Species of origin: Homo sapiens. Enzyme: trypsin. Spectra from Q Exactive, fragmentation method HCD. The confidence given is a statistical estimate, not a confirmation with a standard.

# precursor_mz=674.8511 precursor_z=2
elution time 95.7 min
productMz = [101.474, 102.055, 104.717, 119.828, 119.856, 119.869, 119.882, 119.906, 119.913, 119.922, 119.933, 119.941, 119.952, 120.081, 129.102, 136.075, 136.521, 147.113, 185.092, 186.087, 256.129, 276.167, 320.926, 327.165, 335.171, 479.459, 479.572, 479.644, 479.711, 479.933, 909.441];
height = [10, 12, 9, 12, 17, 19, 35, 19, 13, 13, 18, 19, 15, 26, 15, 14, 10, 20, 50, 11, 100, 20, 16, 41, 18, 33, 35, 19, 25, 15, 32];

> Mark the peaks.
y1 +K = 147.113, y3 +GM = 335.171, y8 = 909.441, b2 +[Acetyl]-AA = 185.092, b3 +A = 256.129, b4 +A = 327.165, y1-H2O = 129.102, internal GQ = 186.087, imm(E) = 102.055, imm(F) = 120.081

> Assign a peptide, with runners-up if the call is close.
1) [Acetyl]-AAAALGQLFEGMK (confidence 0.99)

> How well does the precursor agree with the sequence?
+1.5 ppm, based on a calculated m/z of 674.8501.

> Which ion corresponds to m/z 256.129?
The ion b3 accounts for m/z 256.129: the first 3 residues (AAA), charge 1+.

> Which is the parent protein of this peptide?
Isoform B of Branched-chain-amino-acid aminotransferase, mitochondrial (BCAT2, O15382-2), residues 2 to 14.

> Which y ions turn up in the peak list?
y1, y3 and y8.